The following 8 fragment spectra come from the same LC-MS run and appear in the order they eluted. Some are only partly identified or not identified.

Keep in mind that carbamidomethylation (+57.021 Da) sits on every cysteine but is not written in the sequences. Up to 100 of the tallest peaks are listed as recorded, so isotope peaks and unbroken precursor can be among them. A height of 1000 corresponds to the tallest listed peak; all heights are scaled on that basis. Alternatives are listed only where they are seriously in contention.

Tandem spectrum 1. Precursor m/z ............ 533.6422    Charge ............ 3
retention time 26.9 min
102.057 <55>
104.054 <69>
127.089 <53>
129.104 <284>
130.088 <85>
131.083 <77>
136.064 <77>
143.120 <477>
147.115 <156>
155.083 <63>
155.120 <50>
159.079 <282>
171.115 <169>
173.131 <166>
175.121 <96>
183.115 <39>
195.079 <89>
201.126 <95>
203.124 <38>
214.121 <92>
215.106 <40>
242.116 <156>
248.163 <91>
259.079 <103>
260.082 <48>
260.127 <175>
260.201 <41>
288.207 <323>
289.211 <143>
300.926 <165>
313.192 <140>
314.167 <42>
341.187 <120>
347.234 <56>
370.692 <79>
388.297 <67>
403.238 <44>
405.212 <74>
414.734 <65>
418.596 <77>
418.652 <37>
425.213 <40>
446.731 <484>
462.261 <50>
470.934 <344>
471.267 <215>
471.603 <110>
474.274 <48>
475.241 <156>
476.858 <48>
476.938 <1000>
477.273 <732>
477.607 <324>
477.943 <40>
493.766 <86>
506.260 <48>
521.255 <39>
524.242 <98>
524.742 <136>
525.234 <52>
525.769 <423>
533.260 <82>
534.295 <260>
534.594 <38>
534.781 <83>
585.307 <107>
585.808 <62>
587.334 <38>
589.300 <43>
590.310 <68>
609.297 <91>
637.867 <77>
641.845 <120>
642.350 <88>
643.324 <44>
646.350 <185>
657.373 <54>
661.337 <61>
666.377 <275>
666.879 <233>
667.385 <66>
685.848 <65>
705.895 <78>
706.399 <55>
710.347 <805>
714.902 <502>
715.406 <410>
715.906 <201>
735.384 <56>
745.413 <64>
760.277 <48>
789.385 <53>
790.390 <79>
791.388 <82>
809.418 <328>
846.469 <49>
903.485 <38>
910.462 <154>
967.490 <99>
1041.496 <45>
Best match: AVPGTNTRPTTDKIK
Match probability: 95%
Close rivals: nothing close
Assignments: [(129.104, "y1-H2O"), (130.088, "y1-NH3"), (143.120, "a2"), (147.115, "y1"), (171.115, "b2"), (260.201, "y2"), (388.297, "y3"), (476.938, "y13+++"), (477.273, "y13+++ 13C"), (477.607, "y13+++ 13C2"), (477.943, "y13+++ 13C3"), (587.334, "y10++"), (637.867, "y11++"), (657.373, "y12-H2O++"), (666.377, "y12++"), (666.879, "y12++ 13C"), (667.385, "y12++ 13C2"), (705.895, "y13-H2O++"), (706.399, "y13-H2O++ 13C"), (714.902, "y13++"), (715.406, "y13++ 13C"), (715.906, "y13++ 13C2")]
Looks chimeric with: QM[Oxidation]EADADIR [z=2] - y1 175.121, y2 288.207, y3 403.238, y4 474.274, y5 589.300, y7 789.385

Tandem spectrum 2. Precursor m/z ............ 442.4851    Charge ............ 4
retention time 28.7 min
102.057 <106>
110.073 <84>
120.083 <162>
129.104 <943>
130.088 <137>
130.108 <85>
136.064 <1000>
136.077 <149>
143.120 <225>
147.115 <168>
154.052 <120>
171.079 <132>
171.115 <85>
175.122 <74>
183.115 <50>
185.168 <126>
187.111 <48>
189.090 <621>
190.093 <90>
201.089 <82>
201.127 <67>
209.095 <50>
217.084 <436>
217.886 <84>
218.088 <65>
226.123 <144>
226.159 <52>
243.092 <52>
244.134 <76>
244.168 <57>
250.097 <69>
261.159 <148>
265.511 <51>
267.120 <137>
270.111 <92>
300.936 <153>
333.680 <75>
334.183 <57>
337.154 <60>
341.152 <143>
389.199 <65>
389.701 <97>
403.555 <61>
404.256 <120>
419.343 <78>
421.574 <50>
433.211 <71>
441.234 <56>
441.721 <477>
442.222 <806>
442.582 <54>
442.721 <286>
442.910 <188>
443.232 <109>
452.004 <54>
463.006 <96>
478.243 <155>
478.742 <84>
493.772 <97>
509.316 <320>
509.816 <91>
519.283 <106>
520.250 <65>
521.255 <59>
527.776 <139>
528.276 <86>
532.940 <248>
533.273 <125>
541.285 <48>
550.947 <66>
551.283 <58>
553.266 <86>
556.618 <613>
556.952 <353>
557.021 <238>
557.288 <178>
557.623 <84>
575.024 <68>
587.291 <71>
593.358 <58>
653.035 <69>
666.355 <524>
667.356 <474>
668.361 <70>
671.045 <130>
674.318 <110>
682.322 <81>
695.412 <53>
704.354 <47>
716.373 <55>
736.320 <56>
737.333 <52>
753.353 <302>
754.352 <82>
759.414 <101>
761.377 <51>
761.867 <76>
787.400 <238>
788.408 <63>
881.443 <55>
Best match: VAERTESLKAEYENK
Match probability: 95%
Close rivals: nothing close
Assignments: [(102.057, "Imm-E"), (129.104, "y1-H2O"), (130.088, "y1-NH3"), (130.108, "y1-H2O 13C"), (136.077, "Imm-Y"), (143.120, "a2"), (147.115, "y1"), (171.115, "b2"), (244.134, "y2-NH3"), (261.159, "y2"), (532.940, "y13+++"), (533.273, "y13+++ 13C"), (541.285, "y9++"), (553.266, "y4"), (556.618, "y14+++"), (556.952, "y14+++ 13C"), (557.288, "y14+++ 13C2"), (557.623, "y14+++ 13C3"), (682.322, "y5"), (736.320, "y6-NH3"), (753.353, "y6"), (754.352, "y6 13C"), (881.443, "y7")]

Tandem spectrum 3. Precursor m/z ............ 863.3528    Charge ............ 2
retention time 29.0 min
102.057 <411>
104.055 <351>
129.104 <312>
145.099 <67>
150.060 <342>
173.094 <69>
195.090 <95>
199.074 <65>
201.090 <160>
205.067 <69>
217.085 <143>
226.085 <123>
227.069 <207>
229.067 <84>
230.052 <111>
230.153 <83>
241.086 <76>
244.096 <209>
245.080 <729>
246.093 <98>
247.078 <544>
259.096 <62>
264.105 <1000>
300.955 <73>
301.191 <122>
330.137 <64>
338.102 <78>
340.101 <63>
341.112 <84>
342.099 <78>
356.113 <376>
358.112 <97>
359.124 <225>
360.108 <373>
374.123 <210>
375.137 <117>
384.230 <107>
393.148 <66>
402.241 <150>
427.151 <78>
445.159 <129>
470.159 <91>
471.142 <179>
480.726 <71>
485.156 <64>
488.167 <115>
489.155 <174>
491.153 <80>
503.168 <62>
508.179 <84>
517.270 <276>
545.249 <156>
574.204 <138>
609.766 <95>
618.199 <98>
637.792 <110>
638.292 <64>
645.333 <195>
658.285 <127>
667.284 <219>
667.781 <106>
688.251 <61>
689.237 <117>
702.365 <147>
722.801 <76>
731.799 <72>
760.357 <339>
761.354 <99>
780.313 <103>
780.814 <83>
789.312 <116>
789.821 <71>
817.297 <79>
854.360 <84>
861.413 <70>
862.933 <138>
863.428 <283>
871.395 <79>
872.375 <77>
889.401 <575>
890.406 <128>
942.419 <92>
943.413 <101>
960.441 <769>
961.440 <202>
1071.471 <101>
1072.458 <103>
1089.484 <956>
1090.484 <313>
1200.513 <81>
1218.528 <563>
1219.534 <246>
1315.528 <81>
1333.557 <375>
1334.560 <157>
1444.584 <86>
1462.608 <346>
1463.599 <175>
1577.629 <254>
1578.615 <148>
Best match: none found

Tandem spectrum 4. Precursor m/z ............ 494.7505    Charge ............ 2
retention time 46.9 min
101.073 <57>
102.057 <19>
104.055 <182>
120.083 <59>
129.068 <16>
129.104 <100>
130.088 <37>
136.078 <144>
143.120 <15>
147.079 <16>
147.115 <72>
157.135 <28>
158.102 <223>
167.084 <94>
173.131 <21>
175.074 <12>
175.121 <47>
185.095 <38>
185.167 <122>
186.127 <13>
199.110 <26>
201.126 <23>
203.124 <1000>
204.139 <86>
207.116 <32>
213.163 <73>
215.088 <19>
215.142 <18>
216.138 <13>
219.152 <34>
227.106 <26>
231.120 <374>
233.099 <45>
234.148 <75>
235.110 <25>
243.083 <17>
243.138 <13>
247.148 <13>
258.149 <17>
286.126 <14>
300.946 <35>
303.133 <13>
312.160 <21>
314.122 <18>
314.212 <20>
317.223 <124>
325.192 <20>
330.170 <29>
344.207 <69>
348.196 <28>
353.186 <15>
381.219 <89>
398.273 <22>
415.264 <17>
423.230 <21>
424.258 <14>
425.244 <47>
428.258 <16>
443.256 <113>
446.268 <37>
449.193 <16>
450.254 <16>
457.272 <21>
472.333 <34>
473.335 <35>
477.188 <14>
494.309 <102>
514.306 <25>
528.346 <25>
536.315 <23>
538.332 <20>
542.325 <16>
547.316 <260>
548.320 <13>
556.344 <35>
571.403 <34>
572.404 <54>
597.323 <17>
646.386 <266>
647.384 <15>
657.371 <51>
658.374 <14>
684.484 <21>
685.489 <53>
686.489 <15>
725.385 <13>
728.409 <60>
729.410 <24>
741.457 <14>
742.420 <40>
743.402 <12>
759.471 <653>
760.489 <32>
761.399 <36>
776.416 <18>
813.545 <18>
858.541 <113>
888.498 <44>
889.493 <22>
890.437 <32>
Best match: EMAYLFSK
Match probability: 90%
Close rivals: nothing close
Assignments: [(102.057, "a1"), (104.055, "Imm-M"), (120.083, "Imm-F"), (129.104, "y1-H2O"), (130.088, "y1-NH3"), (136.078, "Imm-Y"), (147.115, "y1"), (216.138, "y2-H2O"), (233.099, "a2"), (234.148, "y2"), (243.083, "b2-H2O"), (314.122, "b3-H2O"), (381.219, "y3"), (477.188, "b4-H2O"), (657.371, "y5"), (658.374, "y5 13C"), (728.409, "y6"), (729.410, "y6 13C")]
Looks chimeric with: SSQLVAIIR [z=2] - b2 175.074, y1 175.121, b3 303.133, y4 472.333, y5 571.403, y6 684.484

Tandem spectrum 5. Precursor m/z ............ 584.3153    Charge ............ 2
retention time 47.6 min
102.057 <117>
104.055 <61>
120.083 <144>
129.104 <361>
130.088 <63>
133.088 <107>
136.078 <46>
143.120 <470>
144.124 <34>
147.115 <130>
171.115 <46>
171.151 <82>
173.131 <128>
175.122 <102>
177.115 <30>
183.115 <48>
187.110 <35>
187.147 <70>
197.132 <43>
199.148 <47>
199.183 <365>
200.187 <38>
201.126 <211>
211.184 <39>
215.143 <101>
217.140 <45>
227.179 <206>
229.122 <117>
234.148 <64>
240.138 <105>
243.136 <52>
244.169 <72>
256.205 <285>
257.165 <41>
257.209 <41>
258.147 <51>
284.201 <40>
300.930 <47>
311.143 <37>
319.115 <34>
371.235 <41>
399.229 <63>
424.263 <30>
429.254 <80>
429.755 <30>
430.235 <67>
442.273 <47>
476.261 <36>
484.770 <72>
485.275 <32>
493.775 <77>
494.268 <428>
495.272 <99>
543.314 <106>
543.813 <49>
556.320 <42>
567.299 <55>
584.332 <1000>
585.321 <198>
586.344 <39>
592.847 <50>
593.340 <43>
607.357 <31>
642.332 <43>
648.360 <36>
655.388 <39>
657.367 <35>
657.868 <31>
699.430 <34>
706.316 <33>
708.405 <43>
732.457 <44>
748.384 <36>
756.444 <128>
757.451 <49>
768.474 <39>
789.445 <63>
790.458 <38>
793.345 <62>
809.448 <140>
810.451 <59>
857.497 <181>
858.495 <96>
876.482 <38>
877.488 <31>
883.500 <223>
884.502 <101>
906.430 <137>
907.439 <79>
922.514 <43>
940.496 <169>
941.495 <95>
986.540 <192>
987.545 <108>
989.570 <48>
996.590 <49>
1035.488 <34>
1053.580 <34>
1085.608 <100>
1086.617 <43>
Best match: no confident match

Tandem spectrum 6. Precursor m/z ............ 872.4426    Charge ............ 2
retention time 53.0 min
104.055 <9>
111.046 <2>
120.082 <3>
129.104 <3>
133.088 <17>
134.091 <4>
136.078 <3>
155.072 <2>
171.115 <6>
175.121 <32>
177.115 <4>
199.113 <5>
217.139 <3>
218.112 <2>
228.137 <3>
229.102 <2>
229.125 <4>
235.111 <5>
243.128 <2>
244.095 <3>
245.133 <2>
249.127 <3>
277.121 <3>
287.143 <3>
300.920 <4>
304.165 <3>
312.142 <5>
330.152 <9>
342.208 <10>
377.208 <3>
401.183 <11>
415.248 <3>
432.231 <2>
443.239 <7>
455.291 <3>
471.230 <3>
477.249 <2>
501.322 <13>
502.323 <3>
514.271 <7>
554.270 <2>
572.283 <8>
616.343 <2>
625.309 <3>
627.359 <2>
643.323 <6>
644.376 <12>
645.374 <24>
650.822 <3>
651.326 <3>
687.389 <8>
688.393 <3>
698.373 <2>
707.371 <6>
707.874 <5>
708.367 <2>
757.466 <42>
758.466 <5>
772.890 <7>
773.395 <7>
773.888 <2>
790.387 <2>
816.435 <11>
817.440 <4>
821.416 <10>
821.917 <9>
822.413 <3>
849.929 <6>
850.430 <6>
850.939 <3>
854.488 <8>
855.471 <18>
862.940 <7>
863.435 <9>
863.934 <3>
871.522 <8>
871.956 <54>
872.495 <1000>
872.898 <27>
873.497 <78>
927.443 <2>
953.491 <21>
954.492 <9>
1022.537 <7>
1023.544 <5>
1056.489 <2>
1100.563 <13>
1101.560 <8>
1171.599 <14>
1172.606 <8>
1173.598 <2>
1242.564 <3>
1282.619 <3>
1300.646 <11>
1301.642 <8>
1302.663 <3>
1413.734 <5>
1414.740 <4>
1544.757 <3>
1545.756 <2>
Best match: no reliable match

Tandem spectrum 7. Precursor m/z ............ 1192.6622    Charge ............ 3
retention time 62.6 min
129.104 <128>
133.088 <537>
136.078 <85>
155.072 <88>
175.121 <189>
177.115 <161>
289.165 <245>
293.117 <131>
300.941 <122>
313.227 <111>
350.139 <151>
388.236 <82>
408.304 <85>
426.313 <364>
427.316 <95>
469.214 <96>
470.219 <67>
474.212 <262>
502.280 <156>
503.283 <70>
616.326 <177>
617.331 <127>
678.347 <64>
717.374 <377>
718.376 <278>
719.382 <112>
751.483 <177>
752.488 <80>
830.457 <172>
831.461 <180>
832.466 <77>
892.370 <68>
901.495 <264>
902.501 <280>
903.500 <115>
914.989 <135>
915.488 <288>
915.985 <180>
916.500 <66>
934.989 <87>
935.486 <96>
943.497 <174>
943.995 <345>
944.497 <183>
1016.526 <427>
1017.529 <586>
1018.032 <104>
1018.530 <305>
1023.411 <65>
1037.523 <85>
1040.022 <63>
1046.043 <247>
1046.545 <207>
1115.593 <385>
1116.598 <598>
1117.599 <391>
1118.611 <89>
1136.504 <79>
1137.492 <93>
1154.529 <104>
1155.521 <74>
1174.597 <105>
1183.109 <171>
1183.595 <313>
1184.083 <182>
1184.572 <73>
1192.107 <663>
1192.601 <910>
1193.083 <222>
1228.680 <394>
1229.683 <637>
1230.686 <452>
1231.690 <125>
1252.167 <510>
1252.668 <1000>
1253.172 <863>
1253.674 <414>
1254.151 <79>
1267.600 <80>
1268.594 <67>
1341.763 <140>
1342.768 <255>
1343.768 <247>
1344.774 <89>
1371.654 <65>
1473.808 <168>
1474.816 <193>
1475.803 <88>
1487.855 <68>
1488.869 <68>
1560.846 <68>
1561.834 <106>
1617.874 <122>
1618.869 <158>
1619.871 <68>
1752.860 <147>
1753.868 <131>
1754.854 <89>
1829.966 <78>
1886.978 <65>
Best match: no reliable match

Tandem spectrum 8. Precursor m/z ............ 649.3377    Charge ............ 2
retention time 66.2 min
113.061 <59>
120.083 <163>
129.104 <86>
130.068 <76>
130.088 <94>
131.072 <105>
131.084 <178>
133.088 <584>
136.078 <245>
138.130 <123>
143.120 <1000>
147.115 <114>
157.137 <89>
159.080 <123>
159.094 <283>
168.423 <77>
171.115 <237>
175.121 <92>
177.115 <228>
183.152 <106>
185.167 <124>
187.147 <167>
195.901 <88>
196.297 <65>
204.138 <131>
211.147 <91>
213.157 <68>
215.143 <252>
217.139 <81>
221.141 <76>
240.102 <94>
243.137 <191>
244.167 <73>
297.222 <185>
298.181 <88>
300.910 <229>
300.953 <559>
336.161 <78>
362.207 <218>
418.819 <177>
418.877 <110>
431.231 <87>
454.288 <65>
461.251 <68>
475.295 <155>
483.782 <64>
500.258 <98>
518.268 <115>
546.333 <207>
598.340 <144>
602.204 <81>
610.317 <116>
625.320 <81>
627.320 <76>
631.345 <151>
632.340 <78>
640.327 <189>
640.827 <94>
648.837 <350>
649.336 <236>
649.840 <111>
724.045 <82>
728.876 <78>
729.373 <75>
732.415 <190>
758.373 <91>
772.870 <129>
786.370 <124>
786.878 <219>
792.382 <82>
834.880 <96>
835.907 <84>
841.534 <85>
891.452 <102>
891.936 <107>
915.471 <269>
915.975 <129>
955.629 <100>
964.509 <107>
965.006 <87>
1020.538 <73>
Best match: unidentified

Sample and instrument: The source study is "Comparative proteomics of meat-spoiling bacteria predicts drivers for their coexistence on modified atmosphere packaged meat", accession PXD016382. Experimental condition: material: bacterial cells; medium: meat simulation medium; time: exponential growth phase. Proteins were cut into peptides with trypsin. Measured on Q Exactive HF-X (HCD).